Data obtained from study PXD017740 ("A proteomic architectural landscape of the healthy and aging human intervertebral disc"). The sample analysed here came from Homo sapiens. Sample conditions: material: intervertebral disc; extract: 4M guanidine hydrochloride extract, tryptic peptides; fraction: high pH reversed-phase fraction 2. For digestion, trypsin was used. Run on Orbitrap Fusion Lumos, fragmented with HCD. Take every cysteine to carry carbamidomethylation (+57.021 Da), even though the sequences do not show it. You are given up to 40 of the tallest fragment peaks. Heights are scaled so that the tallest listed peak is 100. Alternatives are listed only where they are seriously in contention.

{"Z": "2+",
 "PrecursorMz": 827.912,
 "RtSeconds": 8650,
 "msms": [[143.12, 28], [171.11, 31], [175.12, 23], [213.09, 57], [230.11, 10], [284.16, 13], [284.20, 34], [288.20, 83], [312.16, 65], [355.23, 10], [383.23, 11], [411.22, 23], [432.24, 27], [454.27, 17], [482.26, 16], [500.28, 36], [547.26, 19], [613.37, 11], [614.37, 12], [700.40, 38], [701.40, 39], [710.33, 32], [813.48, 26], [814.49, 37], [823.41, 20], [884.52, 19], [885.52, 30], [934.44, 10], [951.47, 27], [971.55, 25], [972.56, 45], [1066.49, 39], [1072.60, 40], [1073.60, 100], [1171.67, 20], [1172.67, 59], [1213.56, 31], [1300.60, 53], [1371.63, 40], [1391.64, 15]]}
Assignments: 175.12 -> y1 | 432.24 -> y3 | 547.26 -> y4 | 710.33 -> y5 | 823.41 -> y6 | 951.47 -> y7 | 1066.49 -> y8 | 1213.56 -> y9 | 1300.60 -> y10 | 1371.63 -> y11 | 171.11 -> b2 | 284.20 -> b3 | 355.23 -> b4 | 934.44 -> y7-NH3 | 143.12 -> a2
Best hit: AVIASFDQLYDAWR
How sure: 99%
Mods: none | Theoretical neutral mass: 1653.8151 Da | Share of listed intensity explained: 33% | Cleavages seen: 11 of 13 | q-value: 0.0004 | Protein's organism: Homo sapiens